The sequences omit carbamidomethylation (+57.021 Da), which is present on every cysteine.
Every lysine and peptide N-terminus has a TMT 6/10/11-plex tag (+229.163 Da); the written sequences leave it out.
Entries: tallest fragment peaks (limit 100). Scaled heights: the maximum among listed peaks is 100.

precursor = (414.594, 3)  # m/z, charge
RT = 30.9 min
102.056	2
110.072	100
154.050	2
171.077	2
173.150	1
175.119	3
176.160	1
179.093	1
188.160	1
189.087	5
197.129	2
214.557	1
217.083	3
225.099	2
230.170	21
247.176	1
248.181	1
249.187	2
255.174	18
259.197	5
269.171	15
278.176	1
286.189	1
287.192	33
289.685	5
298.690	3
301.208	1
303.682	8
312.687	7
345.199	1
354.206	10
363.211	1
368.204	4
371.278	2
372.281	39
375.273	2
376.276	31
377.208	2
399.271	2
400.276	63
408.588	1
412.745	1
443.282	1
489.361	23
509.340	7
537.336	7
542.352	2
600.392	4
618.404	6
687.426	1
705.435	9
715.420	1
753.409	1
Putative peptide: GLHSELK (99%)
PTMs: only the fixed ones | Elemental formula: C50[13C]8H98N12[15N]2O15 | Monoisotopic mass: 1240.7545 Da | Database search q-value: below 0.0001 | Protein: Serine hydrolase-like protein (Serhl, Q9EPB5) | Taxon: Mus musculus | Measured neutral mass: 1240.760 Da
Interpreted peaks:
102.056 immonium E
110.072 immonium H
189.087 int SE-CO
217.083 int SE
225.099 int HS
230.170 whole tag
259.197 a1
269.171 b3++
287.192 b1
303.682 b4-H2O++
312.687 b4++
368.204 b5-H2O++
372.281 a2
376.276 y1
377.208 b5++
400.276 b2
408.588 precursor-H2O+++
412.745 y5-H2O++
489.361 y2
509.340 a3
537.336 b3
600.392 y3-H2O
618.404 y3
687.426 y4-H2O
705.435 y4
753.409 b5

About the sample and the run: The sample was taken from Mus musculus. Gastrocnemius or tibialis anterior lysed in SDC, trypsin digested, TMT 10-plex labeled, high-pH fractionated into 12 fractions; nanoLC (EASY-nLC 1000, C18, 90 min gradient) on Q Exactive HF, HCD. Recorded for this sample: material: skeletal muscle. The digest was prepared with trypsin. MS instrument: Q Exactive HF.